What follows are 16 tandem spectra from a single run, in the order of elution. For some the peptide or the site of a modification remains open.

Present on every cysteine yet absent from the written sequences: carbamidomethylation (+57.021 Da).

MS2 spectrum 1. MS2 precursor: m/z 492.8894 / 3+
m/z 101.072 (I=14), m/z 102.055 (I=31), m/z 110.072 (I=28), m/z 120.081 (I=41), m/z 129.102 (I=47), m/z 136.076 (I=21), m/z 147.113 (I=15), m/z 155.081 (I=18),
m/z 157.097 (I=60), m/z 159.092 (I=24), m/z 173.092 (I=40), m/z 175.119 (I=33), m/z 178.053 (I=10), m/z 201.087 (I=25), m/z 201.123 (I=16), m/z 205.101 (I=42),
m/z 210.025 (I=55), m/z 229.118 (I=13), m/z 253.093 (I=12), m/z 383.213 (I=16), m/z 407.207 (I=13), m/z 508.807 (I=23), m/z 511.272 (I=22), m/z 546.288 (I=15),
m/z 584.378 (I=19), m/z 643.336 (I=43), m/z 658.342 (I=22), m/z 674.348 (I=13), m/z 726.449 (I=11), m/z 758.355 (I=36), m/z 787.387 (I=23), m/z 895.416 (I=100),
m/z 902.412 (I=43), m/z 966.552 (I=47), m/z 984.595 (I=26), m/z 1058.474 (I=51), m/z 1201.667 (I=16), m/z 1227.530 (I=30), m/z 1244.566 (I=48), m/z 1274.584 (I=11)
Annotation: 175.119 is y(1) +R | 407.207 is y(3) +MT | 643.336 is y(5) +HV | 758.355 is y(6) +D | 895.416 is y(7) +H | 1058.474 is y(8) +Y | 1244.566 is y(9) +W | 1227.530 is y(9)-NH3 | 205.101 is a(2) | 110.072 is Imm-H | 136.076 is Imm-Y | 159.092 is Imm-W
Best candidate: TMWYHDHVMTR
Assignment confidence: confident, 99%
Not ruled out: none close
Precursor error: +1.7 ppm; Backbone bonds with an ion: 7 of 10; Organism: Acanthamoeba castellanii

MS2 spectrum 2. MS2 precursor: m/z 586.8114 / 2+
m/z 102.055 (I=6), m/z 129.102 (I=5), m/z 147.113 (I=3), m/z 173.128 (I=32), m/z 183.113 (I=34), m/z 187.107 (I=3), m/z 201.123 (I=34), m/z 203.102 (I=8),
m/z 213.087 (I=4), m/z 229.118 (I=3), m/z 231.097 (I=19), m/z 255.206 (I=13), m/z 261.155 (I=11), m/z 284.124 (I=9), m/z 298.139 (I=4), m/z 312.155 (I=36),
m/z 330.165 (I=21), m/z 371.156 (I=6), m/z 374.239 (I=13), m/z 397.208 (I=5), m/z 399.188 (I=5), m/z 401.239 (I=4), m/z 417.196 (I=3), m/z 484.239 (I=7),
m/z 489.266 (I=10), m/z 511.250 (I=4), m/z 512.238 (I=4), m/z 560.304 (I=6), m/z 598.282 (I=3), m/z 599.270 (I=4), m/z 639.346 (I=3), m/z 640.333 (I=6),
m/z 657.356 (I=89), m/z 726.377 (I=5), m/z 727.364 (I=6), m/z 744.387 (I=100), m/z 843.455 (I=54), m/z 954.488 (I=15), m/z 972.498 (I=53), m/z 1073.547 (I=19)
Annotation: -
Best candidate: not identified

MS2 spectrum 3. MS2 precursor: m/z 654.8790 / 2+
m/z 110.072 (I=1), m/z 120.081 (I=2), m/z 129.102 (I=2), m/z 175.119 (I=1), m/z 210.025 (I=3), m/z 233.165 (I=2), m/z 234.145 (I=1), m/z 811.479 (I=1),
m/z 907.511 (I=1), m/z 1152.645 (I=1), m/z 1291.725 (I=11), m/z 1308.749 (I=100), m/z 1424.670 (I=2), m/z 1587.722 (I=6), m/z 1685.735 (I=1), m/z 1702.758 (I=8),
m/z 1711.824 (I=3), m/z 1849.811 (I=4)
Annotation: 175.119 is y(1) +R | 811.479 is y(8) | 1152.645 is y(11) +LNN | 907.511 is b(8) | 1308.749 is prec
Best candidate: RLNNPQAILGGR
Assignment confidence: possible, 40%
Not ruled out: other (possible, 60%)

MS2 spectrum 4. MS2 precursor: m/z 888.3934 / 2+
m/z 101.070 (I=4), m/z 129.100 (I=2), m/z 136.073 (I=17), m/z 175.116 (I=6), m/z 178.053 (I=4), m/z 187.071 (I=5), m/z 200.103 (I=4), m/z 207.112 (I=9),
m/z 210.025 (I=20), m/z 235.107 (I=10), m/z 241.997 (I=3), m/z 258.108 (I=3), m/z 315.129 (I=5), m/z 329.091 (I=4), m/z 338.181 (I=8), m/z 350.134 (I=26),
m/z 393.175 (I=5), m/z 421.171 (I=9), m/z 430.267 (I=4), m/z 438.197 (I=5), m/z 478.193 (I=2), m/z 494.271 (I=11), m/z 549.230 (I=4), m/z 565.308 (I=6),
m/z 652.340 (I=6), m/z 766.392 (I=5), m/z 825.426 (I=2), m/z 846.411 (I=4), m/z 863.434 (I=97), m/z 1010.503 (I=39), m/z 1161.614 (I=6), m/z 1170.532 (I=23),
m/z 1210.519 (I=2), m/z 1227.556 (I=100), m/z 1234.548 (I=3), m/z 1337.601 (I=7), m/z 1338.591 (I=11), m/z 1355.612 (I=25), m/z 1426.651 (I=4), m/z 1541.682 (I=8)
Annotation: 175.116 is y(1) +R | 338.181 is y(2) +Y | 494.271 is y(4) +GV | 565.308 is y(5) +A | 652.340 is y(6) +S | 863.434 is y(8) +PN | 1010.503 is y(9) +F | 1170.532 is y(10) +C | 1227.556 is y(11) +G | 1355.612 is y(12) +Q | 1426.651 is y(13) +A | 1541.682 is y(14) +D | 235.107 is b(2) +YA | 350.134 is b(3) +D | 421.171 is b(4) +A | 549.230 is b(5) +Q | 846.411 is y(8)-NH3 | 1210.519 is y(11)-NH3 | 1337.601 is y(12)-H2O | 1338.591 is y(12)-NH3 | 207.112 is a(2) | 393.175 is a(4) | 187.071 is int(AD) | 200.103 is int(AQ) | 258.108 is int(ADA) | 315.129 is int(DAQ) | 101.070 is Imm-Q | 136.073 is Imm-Y
Best candidate: YADAQGCFPNSAGVYR
Assignment confidence: confident, 99%
Not ruled out: none close
Precursor error: -0.6 ppm; Backbone bonds with an ion: 12 of 15; Organism: Acanthamoeba castellanii

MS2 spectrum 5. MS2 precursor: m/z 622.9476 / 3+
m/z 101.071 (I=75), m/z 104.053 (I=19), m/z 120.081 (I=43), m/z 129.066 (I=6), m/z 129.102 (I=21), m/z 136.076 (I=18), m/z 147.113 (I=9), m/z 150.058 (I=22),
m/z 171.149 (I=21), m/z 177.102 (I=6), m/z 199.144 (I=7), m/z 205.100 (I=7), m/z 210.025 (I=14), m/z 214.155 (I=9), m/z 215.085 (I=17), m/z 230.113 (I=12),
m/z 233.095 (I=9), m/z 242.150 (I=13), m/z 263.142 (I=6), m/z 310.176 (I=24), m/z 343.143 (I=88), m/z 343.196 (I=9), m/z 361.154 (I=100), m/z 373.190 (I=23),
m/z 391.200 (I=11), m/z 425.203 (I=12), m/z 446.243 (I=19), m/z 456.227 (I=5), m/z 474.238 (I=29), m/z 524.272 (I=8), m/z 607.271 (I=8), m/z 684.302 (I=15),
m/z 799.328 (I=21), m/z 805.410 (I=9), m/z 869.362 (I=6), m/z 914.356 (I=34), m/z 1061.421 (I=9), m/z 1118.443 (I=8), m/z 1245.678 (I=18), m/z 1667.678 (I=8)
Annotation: 147.113 is y(1) +K | 310.176 is y(2) +Y | 425.203 is y(3) +D | 524.272 is y(4) +V | 684.302 is y(5) +C | 799.328 is y(6) +D | 914.356 is y(7) +D | 1061.421 is y(8) +F | 1118.443 is y(9) +G | 1667.678 is y(13) | 199.144 is b(2) +VV | 805.410 is b(7) | 129.102 is y(1)-H2O | 171.149 is a(2) | 120.081 is Imm-F | 136.076 is Imm-Y
Best candidate: VVKEEYGFDDCVDYK as its M+1 isotope
Assignment confidence: confident, 99%
Not ruled out: none close
Backbone bonds with an ion: 10 of 14; Organism: Acanthamoeba castellanii

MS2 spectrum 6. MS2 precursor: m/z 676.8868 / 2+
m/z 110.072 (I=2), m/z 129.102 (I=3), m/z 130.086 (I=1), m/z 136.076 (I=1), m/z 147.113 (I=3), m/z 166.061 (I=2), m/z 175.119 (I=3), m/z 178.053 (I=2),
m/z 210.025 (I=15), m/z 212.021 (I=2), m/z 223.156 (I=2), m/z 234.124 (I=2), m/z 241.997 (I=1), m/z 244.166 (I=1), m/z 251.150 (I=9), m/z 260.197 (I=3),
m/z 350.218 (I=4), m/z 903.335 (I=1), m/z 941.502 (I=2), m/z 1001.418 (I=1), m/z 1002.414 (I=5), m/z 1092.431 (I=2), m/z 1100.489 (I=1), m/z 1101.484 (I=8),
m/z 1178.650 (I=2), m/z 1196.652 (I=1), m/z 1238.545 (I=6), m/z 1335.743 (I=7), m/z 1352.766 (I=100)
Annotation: 175.119 is y(1) +R | 941.502 is y(9) | 1196.652 is y(12) +AAL | 1178.650 is b(12) | 1352.766 is prec
Best candidate: RAALPAGLEAVER
Assignment confidence: likely, 70%
Not ruled out: other (unlikely, 30%)

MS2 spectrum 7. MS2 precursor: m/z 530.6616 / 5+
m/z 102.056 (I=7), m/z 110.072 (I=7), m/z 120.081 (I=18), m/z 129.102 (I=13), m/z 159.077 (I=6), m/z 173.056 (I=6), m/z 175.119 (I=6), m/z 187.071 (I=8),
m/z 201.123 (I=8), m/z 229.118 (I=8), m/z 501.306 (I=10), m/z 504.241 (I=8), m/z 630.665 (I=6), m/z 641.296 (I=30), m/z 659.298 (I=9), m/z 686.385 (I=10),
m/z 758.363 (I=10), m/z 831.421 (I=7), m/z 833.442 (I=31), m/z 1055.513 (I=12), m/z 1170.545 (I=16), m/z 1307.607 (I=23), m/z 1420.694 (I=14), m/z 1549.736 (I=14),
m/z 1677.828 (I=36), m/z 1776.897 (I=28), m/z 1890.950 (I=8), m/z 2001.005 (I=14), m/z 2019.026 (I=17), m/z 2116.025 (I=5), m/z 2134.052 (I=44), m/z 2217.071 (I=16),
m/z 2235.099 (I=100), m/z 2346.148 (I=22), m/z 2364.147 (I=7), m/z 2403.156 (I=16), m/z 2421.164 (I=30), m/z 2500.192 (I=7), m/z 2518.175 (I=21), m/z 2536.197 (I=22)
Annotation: -
Best candidate: no reliable match

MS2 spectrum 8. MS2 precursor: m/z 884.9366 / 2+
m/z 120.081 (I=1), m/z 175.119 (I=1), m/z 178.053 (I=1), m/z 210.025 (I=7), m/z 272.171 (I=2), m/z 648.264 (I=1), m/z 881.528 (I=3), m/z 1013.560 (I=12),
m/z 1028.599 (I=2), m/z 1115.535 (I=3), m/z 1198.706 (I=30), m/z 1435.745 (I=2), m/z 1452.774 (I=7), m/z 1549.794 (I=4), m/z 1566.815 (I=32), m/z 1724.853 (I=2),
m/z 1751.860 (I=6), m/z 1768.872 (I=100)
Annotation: 175.119 is y(1) +R | 272.171 is y(2) +P | 1013.560 is y(8) | 1452.774 is y(12) | 1566.815 is y(13) +N | 1435.745 is y(12)-NH3 | 1549.794 is y(13)-NH3 | 1768.872 is prec
Best candidate: SDNPNIDNATLWRPR
Assignment confidence: probable, 90%
Not ruled out: none close
Precursor error: -3.7 ppm; Backbone bonds with an ion: 5 of 14; Organism: Acanthamoeba castellanii

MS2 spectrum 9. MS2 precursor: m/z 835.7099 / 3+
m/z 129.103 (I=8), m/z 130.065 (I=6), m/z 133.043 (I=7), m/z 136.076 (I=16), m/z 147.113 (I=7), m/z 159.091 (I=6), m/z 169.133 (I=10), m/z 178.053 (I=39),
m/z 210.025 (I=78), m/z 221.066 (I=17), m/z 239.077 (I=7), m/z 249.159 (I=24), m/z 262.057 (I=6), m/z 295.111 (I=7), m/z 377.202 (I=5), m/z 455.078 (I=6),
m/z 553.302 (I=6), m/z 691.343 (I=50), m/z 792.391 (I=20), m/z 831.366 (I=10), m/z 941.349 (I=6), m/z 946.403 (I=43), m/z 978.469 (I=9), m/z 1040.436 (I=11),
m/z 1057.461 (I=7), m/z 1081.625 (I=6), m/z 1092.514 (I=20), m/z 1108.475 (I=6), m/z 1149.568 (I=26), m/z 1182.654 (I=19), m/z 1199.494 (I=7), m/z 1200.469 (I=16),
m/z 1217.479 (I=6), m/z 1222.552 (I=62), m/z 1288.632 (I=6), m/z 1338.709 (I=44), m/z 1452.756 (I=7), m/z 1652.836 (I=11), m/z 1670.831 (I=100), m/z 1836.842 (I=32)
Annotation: 147.113 is y(1) +K | 691.343 is y(7) | 792.391 is y(8) +T | 978.469 is y(9) +W | 1092.514 is y(10) +N | 1288.632 is y(12) +PV | 1057.461 is b(9) | 1217.479 is b(10) +C | 129.103 is y(1)-H2O | 1040.436 is b(9)-NH3 | 1200.469 is b(10)-NH3 | 133.043 is Imm-C(cam) | 136.076 is Imm-Y | 159.091 is Imm-W
Best candidate: QYVDEHGEVCPVNWTPGSATMK
Assignment confidence: probable, 90%
Not ruled out: none close
Precursor error: -0.9 ppm; Backbone bonds with an ion: 7 of 21; Organism: Acanthamoeba castellanii

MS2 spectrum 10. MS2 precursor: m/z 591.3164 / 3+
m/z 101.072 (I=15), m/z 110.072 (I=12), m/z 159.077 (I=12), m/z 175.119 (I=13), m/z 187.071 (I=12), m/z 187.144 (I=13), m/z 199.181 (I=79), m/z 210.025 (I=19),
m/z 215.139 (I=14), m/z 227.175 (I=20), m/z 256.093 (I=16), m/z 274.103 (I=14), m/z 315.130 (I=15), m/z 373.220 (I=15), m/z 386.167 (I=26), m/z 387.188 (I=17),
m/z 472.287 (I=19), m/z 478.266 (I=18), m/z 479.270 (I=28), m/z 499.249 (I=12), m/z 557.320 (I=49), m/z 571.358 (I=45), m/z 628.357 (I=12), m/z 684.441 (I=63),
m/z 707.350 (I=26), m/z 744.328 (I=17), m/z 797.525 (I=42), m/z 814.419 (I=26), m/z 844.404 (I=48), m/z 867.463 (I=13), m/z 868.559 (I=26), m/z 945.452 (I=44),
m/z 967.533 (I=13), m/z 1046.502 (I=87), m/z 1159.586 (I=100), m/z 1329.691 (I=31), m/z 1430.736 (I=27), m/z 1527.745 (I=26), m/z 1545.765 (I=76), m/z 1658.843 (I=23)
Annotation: 175.119 is y(1) +R | 707.350 is y(6) | 844.404 is y(7) +H | 945.452 is y(8) +T | 1046.502 is y(9) +T | 1159.586 is y(10) +L | 1329.691 is y(12) +GI | 1430.736 is y(13) +T | 1545.765 is y(14) +D | 1658.843 is y(15) +I | 227.175 is b(2) +II | 1527.745 is y(14)-H2O | 199.181 is a(2) | 159.077 is int(TG) | 187.144 is int(LT-CO) | 215.139 is int(LT) | 256.093 is int(DTG-H2O) | 274.103 is int(DTG) | 387.188 is int(IDTG) | 101.072 is Imm-Q | 110.072 is Imm-H
Best candidate: IIDTGILTTHQEFAGR
Assignment confidence: confident, 99%
Not ruled out: none close
Precursor error: +0.5 ppm; Backbone bonds with an ion: 10 of 15; Organism: Acanthamoeba castellanii

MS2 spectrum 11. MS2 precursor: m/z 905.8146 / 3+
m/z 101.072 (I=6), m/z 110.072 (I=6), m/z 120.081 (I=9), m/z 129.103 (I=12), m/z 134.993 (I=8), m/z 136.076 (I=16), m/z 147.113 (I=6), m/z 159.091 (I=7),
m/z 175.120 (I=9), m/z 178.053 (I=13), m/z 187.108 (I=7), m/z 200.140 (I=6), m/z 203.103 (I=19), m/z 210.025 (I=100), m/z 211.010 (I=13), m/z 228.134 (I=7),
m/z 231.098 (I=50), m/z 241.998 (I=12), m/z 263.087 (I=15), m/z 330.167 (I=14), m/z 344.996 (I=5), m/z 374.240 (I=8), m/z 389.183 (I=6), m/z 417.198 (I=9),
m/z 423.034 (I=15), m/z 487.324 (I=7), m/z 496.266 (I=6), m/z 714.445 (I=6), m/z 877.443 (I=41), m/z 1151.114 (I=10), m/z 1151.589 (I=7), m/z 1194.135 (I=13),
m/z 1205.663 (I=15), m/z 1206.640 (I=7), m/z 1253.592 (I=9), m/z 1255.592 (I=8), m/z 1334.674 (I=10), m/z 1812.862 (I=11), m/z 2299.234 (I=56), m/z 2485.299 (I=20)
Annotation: 147.113 is y(1) +K | 374.240 is y(3) +NI | 487.324 is y(4) +I | 714.445 is y(6) +QV | 1205.663 is y(11) | 2299.234 is y(21) | 231.098 is b(2) +TE | 330.167 is b(3) +V | 417.198 is b(4) +S | 129.103 is y(1)-H2O | 203.103 is a(2) | 101.072 is Imm-Q | 136.076 is Imm-Y
Best candidate: TEVSPADVNKLNIEGGDYVQVINIK
Assignment confidence: probable, 90%
Not ruled out: none close
Precursor error: +3.4 ppm; Backbone bonds with an ion: 8 of 24; Organism: Acanthamoeba castellanii

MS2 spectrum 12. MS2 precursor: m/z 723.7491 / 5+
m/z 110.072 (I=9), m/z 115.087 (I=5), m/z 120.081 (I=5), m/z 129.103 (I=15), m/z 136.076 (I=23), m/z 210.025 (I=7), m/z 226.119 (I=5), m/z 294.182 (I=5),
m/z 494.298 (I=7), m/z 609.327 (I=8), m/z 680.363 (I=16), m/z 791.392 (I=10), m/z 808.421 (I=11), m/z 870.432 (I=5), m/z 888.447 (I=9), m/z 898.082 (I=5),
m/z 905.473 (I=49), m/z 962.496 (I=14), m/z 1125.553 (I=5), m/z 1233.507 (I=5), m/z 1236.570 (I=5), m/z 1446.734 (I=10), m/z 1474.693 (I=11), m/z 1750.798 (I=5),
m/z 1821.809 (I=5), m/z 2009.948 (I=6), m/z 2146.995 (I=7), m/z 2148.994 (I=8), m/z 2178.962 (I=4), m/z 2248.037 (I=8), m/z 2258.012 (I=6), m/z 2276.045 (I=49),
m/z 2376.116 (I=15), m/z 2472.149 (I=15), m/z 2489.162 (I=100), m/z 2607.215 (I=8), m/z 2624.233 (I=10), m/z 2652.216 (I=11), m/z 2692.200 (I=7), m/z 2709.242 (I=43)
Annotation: 294.182 is y(2) +FK | 494.298 is y(4) +SL | 609.327 is y(5) +D | 680.363 is y(6) +A | 808.421 is y(7) +Q | 905.473 is y(8) +P | 962.496 is y(9) +G | 1125.553 is y(10) +Y | 1474.693 is b(12) | 2009.948 is b(17) | 2146.995 is b(18) +H | 2276.045 is b(19) +E | 2489.162 is b(21) +VN | 2652.216 is b(22) +Y | 2709.242 is b(23) +G | 129.103 is y(1)-H2O | 791.392 is y(7)-NH3 | 888.447 is y(8)-NH3 | 2472.149 is b(21)-NH3 | 1236.570 is b(21)-NH3++ | 2692.200 is b(23)-NH3 | 2624.233 is a(22) | 226.119 is int(PQ) | 110.072 is Imm-H | 120.081 is Imm-F | 136.076 is Imm-Y
Best candidate: KLDYSMHDENKIGSMLFHEVNYGPQADSLFK as its M+1 isotope
Assignment confidence: probable, 90%
Not ruled out: none close
Backbone bonds with an ion: 12 of 30; Organism: Acanthamoeba castellanii

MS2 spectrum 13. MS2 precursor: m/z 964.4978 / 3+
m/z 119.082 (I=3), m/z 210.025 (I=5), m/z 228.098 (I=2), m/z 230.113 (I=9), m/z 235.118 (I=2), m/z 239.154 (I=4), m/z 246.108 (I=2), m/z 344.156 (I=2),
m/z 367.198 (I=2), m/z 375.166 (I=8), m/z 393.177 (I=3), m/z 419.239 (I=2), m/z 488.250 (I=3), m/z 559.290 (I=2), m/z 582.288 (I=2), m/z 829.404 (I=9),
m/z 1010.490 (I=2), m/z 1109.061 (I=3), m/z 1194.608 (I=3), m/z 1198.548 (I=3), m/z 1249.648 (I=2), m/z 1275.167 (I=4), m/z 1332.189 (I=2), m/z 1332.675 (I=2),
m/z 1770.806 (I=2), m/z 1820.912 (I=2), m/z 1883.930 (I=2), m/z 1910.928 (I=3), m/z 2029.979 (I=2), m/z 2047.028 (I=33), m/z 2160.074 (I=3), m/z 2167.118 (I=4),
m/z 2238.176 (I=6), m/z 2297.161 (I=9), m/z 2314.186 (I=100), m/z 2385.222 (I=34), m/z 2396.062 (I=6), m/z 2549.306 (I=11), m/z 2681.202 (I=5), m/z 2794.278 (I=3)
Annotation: 367.198 is y(3) +YGK | 582.288 is y(5) +NT | 2047.028 is y(18) | 1109.061 is y(20)++ +GL | 2314.186 is y(21) +P | 2385.222 is y(22) +A | 1249.648 is y(23)++ +I | 246.108 is b(3) +SAS | 393.177 is b(4) +F | 2238.176 is b(21) | 2297.161 is y(21)-NH3 | 228.098 is b(3)-H2O | 375.166 is b(4)-H2O | 488.250 is b(5)-H2O | 559.290 is b(6)-H2O
Best candidate: SASFIAPGLPETMQRPLAQELANTYGK as its M+1 isotope
Assignment confidence: probable, 90%
Not ruled out: none close
Backbone bonds with an ion: 9 of 26; Organism: Acanthamoeba castellanii

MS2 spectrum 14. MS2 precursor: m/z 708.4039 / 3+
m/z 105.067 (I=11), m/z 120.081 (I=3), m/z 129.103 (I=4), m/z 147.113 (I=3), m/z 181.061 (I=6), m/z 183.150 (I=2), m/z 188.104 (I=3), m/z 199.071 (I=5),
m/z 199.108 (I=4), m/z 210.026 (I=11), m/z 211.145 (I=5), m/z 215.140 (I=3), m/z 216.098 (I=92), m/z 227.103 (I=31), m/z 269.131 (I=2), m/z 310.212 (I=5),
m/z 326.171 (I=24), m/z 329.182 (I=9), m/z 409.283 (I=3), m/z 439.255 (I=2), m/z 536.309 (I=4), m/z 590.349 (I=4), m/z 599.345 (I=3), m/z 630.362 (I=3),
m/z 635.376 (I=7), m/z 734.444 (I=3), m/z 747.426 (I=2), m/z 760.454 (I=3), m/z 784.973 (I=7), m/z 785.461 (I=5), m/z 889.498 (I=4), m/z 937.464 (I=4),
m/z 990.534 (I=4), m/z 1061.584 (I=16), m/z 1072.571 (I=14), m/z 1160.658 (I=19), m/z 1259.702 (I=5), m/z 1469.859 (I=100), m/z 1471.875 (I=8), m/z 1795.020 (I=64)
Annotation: 147.113 is y(1) +K | 590.349 is y(5) | 760.454 is y(7) +AV | 889.498 is y(8) +E | 990.534 is y(9) +T | 1061.584 is y(10) +A | 1160.658 is y(11) +V | 1259.702 is y(12) +V | 630.362 is y(12)++ | 1469.859 is y(14) +PL | 784.973 is y(15)++ +V | 1795.020 is y(17) +PE | 216.098 is b(2) +SQ | 329.182 is b(3) +I | 129.103 is y(1)-H2O | 199.071 is b(2)-NH3 | 188.104 is a(2) | 183.150 is int(IP-CO) | 199.108 is int(PE-CO) | 211.145 is int(IP) | 227.103 is int(PE) | 310.212 is int(VPL) | 326.171 is int(PEV) | 409.283 is int(VPLV) | 439.255 is int(IPEV) | 536.309 is int(PEVPL) | 635.376 is int(PEVPLV)
Best candidate: SQIPEVPLVVATEAVKDVTK
Assignment confidence: confident, 99%
Not ruled out: none close
Precursor error: +0.6 ppm; Backbone bonds with an ion: 12 of 19; Organism: Acanthamoeba castellanii

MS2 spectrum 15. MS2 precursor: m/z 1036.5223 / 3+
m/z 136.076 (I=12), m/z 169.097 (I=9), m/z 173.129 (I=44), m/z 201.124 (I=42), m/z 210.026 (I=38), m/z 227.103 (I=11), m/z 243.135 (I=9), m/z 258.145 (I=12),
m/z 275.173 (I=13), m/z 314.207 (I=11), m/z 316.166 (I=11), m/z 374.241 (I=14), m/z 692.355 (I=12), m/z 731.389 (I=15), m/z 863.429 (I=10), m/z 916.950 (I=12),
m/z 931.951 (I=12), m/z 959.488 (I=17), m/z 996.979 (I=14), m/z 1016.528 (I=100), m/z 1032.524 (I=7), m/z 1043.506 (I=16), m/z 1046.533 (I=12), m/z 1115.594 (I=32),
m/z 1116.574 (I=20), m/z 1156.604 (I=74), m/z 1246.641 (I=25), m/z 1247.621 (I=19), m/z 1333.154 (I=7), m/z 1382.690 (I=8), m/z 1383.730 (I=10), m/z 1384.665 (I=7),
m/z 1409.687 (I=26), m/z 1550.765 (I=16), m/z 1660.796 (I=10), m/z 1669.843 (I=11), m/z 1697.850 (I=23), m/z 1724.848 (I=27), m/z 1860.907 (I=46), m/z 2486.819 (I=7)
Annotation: 275.173 is y(2) +QK | 374.241 is y(3) +V | 731.389 is y(6) +EEV | 959.488 is y(8) +DI | 1016.528 is y(9) +G | 1115.594 is y(10) +V | 1246.641 is y(11) +M | 1409.687 is y(12) +Y | 1724.848 is y(15) +PAF | 1032.524 is y(18)++ +LPE | 201.124 is b(2) +SI | 314.207 is b(3) +L | 1043.506 is b(9) | 1156.604 is b(10) +L | 1382.690 is b(12) +PE | 1550.765 is b(14) +PA | 1697.850 is b(15) +F | 1860.907 is b(16) +Y | 258.145 is y(2)-NH3 | 173.129 is a(2) | 169.097 is int(PA) | 227.103 is int(PE) | 243.135 is int(LE) | 316.166 is int(PAF) | 136.076 is Imm-Y
Best candidate: SILEGKYDHLPEPAFYMVGDIEEVVQK as its M+1 isotope
Assignment confidence: confident, 99%
Not ruled out: none close
Backbone bonds with an ion: 14 of 26; Organism: Acanthamoeba castellanii

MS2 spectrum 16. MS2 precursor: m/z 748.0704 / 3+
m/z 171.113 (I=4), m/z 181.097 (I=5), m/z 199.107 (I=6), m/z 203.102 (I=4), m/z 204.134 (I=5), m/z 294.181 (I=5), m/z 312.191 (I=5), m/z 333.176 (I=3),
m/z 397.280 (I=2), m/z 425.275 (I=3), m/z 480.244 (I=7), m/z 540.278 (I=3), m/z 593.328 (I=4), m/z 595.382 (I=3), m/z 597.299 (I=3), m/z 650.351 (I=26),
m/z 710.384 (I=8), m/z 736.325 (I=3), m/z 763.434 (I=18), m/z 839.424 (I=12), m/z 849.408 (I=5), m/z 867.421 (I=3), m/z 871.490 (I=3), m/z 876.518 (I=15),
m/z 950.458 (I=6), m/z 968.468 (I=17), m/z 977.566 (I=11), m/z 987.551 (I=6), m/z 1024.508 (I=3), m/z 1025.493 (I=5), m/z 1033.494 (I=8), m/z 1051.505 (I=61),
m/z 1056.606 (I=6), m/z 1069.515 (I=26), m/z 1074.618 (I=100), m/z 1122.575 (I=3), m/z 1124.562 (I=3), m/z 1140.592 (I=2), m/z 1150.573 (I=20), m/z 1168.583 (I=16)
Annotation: -
Best candidate: unassigned

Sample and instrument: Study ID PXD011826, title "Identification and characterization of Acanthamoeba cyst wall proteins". Taxonomy: Acanthamoeba castellanii str. Neff. Recorded for this sample: strain: Neff; material: purified mature cyst walls. Enzymatic digestion was performed using trypsin.